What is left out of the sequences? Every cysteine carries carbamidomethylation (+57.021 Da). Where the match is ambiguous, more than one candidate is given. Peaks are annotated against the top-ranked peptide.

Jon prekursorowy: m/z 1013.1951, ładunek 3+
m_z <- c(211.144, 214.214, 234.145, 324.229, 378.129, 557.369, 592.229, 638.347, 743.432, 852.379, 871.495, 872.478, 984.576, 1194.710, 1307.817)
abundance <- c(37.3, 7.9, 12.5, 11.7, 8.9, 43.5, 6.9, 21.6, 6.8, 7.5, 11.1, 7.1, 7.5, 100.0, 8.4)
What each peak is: 234.145 [y2]; 557.369 [y5]; 743.432 [y7]; 871.495 [y8]; 984.576 [y9]; 1194.710 [y11]; 1307.817 [y12]; 378.129 [b3]; 592.229 [b5]; 852.379 [b7]; 211.144 [int. IP]; 324.229 [int. IIP]
Call: FDDVDLFITYGDESIIPLLQADPLLSK
Confidence: fairly confident, 90%
Also possible: none close
Modified residues: none
Elemental formula: C141H217N29O45
Calculated mass: 3036.5583 Da
Error: +1.7 ppm
Neutral mass: 3036.563 Da
Order not fixed by the main ion series: F1-D3, V4-D5, L6-F7, I8-I15, P17-L18, A21-D22, P23-L25, S26-K27

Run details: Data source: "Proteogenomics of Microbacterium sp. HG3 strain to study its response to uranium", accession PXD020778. The sample originates from Microbacterium sp. Sample conditions: strain: HG3. Digested with trypsin. MS instrument: Q Exactive HF.